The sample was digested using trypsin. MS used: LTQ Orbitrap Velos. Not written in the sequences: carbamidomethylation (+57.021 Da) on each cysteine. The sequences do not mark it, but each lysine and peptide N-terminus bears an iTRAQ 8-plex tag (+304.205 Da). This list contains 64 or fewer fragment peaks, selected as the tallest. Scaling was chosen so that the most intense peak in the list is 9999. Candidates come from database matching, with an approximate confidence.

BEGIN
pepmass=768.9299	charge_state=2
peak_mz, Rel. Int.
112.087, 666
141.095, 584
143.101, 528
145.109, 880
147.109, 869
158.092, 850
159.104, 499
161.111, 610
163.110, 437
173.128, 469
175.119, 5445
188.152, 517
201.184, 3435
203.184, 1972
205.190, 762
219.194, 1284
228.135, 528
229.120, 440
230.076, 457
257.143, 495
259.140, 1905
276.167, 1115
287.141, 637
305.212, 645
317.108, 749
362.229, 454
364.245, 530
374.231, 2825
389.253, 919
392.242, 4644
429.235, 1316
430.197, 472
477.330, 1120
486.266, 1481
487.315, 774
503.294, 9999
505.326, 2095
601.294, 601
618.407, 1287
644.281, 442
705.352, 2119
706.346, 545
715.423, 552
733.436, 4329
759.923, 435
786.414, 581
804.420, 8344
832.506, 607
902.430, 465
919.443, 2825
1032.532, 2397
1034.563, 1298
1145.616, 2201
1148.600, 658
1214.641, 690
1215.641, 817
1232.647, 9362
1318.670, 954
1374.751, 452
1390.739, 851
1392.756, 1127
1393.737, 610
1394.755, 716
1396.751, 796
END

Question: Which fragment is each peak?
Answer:
- 175.119: y(1)+
- 276.167: y(2)+
- 389.253: y(3)+
- 503.294: y(4)+
- 705.352: y(6)+
- 804.420: y(7)+
- 919.443: y(8)+
- 1032.532: y(9)+
- 1145.616: y(10)+
- 392.242: b(1)+
- 505.326: b(2)+
- 618.407: b(3)+
- 733.436: b(4)+
- 832.506: b(5)+
- 1034.563: b(7)+
- 1148.600: b(8)+
- 158.092: y(1)-NH3+
- 259.140: y(2)-NH3+
- 486.266: y(4)-NH3+
- 601.294: y(5)-NH3+
- 786.414: y(7)-H2O+
- 902.430: y(8)-NH3+
- 487.315: b(2)-H2O+
- 715.423: b(4)-H2O+
- 364.245: a(1)+
- 477.330: a(2)+
- 759.923: parent-H2O++
- 228.135: internal NL
- 229.120: internal LD
- 230.076: internal DN
- 317.108: internal SDN
- 112.087: Imm-R-NH3
- 305.212: whole tag

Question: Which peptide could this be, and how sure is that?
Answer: SLLDVSDNLTR 0.99

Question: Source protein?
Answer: GrpE protein homolog (PTTT1_LOCUS50417, A0A8J9SWW7), residues 47 to 57.

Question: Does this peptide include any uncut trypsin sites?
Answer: None.